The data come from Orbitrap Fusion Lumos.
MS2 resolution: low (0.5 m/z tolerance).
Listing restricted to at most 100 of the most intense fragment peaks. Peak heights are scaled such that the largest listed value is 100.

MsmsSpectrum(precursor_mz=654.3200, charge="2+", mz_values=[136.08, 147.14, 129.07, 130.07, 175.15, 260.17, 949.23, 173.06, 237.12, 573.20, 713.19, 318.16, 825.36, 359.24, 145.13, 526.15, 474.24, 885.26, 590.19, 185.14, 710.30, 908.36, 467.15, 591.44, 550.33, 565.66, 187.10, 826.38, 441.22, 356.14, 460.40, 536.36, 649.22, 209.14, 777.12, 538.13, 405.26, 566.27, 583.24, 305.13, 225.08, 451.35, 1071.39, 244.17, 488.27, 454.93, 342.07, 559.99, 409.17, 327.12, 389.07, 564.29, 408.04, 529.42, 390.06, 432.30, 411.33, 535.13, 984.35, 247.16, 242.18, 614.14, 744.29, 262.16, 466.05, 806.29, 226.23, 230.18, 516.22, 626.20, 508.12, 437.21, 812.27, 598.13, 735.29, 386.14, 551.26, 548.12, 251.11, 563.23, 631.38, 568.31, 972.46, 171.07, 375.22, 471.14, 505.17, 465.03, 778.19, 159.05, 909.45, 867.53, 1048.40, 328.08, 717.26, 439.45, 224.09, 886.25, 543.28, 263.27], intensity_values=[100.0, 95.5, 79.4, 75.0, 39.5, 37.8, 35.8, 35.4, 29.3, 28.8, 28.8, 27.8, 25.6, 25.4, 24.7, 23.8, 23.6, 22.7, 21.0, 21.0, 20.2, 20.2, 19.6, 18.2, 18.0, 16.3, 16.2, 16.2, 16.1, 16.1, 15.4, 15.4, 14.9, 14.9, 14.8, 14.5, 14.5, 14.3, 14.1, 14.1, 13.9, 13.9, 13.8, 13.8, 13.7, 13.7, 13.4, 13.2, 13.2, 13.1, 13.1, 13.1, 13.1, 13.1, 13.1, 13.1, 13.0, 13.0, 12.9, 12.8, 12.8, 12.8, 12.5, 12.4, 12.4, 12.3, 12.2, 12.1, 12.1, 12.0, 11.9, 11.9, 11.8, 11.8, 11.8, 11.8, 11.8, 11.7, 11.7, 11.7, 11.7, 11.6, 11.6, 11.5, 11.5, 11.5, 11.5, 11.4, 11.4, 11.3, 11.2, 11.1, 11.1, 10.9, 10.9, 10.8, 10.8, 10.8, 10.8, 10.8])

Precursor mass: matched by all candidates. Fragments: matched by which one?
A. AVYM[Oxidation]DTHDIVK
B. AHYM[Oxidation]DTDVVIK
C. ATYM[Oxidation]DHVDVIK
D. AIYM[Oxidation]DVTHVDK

ATYM[Oxidation]DHVDVIK, option C. Matched ions (b and y): 5 for A, 9 for B, 15 for C and 4 for D.

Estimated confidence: very high
Peak labels: 129.07 -> y1-H2O; 136.08 -> Y immonium; 145.13 -> a2; 147.14 -> y1; 173.06 -> b2; 242.18 -> y2-H2O; 260.17 -> y2; 318.16 -> b3-H2O; 359.24 -> y3; 474.24 -> y4; 598.13 -> b5; 710.30 -> y6; 717.26 -> b6-H2O; 735.29 -> b6; 825.36 -> y7; 826.38 -> y7 iso1; 949.23 -> b8; 972.46 -> y8; 1048.40 -> b9